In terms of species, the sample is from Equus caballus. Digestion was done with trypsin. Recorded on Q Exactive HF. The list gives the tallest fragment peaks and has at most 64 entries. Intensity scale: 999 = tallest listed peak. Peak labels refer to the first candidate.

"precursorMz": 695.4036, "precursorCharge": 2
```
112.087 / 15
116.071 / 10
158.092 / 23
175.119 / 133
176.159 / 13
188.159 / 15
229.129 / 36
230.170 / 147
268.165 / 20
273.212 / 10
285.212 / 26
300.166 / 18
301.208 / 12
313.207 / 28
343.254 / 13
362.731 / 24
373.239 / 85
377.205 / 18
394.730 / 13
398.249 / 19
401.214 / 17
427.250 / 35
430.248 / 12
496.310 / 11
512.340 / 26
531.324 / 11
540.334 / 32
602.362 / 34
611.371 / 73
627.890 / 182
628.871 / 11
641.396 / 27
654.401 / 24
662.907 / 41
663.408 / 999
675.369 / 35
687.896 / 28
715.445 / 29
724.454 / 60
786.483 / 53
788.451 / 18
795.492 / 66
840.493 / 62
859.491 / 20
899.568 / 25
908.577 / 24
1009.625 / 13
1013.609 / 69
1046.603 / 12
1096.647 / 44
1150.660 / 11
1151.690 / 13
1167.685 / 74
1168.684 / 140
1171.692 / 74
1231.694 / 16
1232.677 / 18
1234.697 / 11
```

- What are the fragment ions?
  y1 (175.119); y5 (531.324); y6 (602.362); y7 (715.445); y8 (786.483); y9 (899.568); y10 (1013.609); b1 (377.205); b4 (675.369); b5 (788.451); b6 (859.491); y1-17 (158.092); y2-17 (229.129); y3-17 (300.166); y4-17 (401.214); b2-64 (427.250); b3-64 (540.334); b4-64 (611.371); b5-64 (724.454); b6-64 (795.492); b7-64 (908.577); b8-64 (1009.625); b10-64 (1151.690); precursor-64^2 (663.408); imm R-17 (112.087); intact tag (230.170)

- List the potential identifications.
  [TMT6plex]-M[Oxidation]NLAIALTAAR
Reliability: confident, 99%

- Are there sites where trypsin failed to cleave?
  Count: 0.

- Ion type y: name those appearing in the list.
  y1, y5, y6, y7, y8, y9 and y10.

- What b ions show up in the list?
  b1, b4, b5 and b6.

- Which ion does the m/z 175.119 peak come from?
  The ion y1 gives the peak at m/z 175.119; it corresponds to the last residue (R), charge 1+.